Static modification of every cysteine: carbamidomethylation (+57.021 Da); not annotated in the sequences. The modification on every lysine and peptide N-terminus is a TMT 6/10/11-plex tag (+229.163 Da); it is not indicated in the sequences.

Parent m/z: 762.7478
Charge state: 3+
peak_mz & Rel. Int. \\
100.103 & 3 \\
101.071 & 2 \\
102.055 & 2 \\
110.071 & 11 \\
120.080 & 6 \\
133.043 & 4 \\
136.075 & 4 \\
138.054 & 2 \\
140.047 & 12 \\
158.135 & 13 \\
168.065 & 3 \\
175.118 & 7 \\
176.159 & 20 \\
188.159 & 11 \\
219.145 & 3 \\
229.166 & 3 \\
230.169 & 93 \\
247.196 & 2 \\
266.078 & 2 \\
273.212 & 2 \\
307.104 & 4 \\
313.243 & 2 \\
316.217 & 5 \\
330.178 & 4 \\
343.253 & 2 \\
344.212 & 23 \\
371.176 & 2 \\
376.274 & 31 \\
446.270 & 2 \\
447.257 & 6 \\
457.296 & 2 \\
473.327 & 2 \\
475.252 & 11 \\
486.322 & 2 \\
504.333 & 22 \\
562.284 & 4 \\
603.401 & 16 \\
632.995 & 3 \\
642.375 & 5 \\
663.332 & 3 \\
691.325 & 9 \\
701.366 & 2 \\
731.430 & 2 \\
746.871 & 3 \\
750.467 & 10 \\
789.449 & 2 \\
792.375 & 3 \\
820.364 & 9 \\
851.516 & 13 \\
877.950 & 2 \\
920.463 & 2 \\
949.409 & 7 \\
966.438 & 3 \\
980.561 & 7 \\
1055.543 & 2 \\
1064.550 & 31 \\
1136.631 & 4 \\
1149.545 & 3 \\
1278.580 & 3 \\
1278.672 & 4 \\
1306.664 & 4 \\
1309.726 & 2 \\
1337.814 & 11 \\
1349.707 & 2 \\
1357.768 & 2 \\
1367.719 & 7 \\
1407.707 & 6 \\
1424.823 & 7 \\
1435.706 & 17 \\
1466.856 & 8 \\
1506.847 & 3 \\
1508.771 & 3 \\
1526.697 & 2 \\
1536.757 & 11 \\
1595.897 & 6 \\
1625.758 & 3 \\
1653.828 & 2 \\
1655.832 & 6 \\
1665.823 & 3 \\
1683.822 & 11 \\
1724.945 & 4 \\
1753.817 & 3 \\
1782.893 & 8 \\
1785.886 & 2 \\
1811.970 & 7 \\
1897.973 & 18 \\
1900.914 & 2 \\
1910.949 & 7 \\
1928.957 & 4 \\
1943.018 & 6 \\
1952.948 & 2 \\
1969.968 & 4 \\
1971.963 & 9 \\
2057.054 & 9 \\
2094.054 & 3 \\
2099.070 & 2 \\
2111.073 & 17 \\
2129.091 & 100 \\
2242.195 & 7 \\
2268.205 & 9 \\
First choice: NMSEEEKETFVQK
Confidence: confident
Molecular formula: C91[13C]12H167N20[15N]3O32S
Calculated mass: 2285.2182 Da
Matched intensity: 50%
Bond coverage: 12 of 12
Species: Nematostella vectensis
Annotated peaks: 101.071 imm. Q, 102.055 imm. E, 120.080 imm. F, 230.169 tag ion, 316.217 a1, 344.212 b1, 376.274 y1, 447.257 a2, 475.252 b2, 486.322 y2-H2O, 504.333 y2, 562.284 b3, 603.401 y3, 663.332 a4, 691.325 b4, 750.467 y4, 789.449 y9-H2O++, 792.375 a5, 820.364 b5, 851.516 y5, 949.409 b6, 980.561 y6, 1278.672 a7, 1306.664 b7, 1337.814 y7, 1407.707 a8, 1435.706 b8, 1466.856 y8, 1536.757 b9, 1595.897 y9, 1655.832 a10, 1665.823 b10-H2O, 1683.822 b10, 1724.945 y10, 1782.893 b11, 1811.970 y11, 1910.949 b12, 1943.018 y12

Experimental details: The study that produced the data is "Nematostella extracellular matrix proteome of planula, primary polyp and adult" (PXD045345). Organism: Nematostella vectensis. The sample: material: decellularized mesoglea (extracellular matrix). Protease for the digest: trypsin. The instrument used was Q Exactive.